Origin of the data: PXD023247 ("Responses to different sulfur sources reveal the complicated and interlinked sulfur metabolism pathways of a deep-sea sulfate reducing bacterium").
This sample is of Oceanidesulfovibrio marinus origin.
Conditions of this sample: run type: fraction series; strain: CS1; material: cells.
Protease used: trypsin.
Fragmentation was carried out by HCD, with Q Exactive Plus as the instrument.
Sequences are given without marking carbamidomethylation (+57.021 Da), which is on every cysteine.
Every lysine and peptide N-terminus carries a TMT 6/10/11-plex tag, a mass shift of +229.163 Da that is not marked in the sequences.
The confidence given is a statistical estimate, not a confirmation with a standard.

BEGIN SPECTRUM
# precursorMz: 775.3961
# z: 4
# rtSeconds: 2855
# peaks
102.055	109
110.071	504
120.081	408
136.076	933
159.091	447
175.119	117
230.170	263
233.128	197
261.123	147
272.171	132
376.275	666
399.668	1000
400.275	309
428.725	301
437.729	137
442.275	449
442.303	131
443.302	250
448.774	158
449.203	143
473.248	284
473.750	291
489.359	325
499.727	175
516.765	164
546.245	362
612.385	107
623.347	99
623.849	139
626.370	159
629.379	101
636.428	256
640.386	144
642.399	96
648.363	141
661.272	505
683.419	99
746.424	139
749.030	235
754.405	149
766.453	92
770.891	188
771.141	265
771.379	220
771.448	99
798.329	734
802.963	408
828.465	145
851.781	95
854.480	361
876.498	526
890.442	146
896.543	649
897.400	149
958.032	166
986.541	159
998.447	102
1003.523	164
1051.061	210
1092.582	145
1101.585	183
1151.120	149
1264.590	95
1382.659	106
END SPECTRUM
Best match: GLPELDGLN(+0.98)RPVLFYGETVHDNCPR (good, 95%)
Modifications: deamidation on N9
Elemental formula: C134[13C]4H213N36[15N]O42S
Calculated mass: 3097.5494 Da
Explained intensity: 58%
Cleavages seen: 16 of 24
Taxon: Oceanidesulfovibrio marinus
Order not fixed by the main ion series: G1-L2, P3-E4, L5-D6, G7-R10, P11-V12, N22-C23
Annotation: y1 +R = 175.119 | y2 +P = 272.171 | y4 +NC = 546.245 | y5 +D = 661.272 | y6 +H = 798.329 | y6²⁺ = 399.668 | y7 +V = 897.400 | y7²⁺ = 449.203 | y8 +T = 998.447 | y8²⁺ = 499.727 | y19³⁺ = 749.030 | b2 +GL = 400.275 | b4 +PE = 626.370 | b6 +LD = 854.480 | b10²⁺ = 648.363 | b12²⁺ +PV = 746.424 | b13²⁺ +L = 802.963 | b14²⁺ +F = 876.498 | b15²⁺ +Y = 958.032 | b16²⁺ +G = 986.541 | b17²⁺ +E = 1051.061 | b18²⁺ +T = 1101.585 | b19²⁺ +V = 1151.120 | b21³⁺ +HD = 851.781 | b18-H2O²⁺ = 1092.582 | precursor-H2O⁴⁺ = 770.891 | precursor-NH3⁴⁺ = 771.141 | imm(E) = 102.055 | imm(H) = 110.071 | imm(F) = 120.081 | imm(Y) = 136.076 | intact tag = 230.170